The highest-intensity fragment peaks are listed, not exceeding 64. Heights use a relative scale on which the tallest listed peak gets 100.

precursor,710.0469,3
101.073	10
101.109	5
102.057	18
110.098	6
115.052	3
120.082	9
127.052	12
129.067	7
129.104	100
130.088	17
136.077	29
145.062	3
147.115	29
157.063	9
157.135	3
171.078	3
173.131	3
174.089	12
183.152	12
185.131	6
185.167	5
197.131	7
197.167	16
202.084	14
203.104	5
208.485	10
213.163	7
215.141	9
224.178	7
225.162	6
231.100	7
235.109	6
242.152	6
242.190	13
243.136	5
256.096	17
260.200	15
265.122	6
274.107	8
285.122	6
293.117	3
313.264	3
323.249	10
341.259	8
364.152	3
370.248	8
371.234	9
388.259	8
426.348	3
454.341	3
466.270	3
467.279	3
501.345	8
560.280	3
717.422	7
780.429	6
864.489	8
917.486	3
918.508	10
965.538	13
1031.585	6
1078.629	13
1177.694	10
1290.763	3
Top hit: no reliable match

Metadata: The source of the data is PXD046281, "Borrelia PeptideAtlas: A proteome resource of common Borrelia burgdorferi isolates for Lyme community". Origin (species): Borreliella burgdorferi. Sample conditions: strain: B31; time: stationary phase; method: Q Exactive.